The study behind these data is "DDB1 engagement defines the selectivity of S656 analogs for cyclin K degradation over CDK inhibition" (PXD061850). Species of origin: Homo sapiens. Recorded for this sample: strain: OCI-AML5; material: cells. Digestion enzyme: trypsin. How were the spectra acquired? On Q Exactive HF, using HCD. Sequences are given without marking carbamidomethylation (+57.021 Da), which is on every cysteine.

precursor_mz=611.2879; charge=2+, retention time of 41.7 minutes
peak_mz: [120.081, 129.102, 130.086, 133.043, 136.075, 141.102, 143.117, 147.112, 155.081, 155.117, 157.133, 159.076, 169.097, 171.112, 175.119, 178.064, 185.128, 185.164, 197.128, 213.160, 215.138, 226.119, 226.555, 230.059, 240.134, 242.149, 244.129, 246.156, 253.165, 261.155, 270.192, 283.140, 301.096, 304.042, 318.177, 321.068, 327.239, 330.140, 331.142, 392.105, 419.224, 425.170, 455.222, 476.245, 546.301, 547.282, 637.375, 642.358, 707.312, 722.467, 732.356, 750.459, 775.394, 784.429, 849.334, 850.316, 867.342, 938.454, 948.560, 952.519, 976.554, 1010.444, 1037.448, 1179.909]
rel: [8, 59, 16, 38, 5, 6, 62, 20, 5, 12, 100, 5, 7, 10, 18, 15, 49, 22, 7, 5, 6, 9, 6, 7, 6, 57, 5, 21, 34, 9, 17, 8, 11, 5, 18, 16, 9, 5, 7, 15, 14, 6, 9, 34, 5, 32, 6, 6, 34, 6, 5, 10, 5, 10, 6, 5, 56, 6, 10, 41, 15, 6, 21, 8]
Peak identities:
  129.102 y1-H2O
  130.086 y1-NH3
  133.043 Imm-C(cam)
  143.117 internal LG-CO
  147.112 y1
  157.133 a2
  159.076 internal GT
  171.112 internal LG
  185.128 b2
  242.149 b3
  244.129 y2-NH3
  261.155 y2
  318.177 y3
  321.068 internal CC
  330.140 internal GTGN
  331.142 internal GIC
  392.105 internal CCA
  419.224 y4
  425.170 y8-H2O²⁺
  476.245 y5
  547.282 y6
  707.312 y7
  849.334 y8-H2O
  850.316 y8-NH3
  867.342 y8
  1037.448 y10
Top hit: ALGICCAGTGNK (0.99)
Modified residues: only the fixed ones; Formula: C48H84N16O17S2; Calculated mass: 1220.5642 Da; Precursor mass error: -2.4 ppm; Share of listed intensity explained: 64%; Cleavages seen: 10 of 11; From protein: 26S proteasome non-ATPase regulatory subunit 1 (PSMD1, Q99460); Measured neutral mass: 1220.561 Da; Peptide ends: one end was not made by the enzyme; Order taken from the database: A1-L2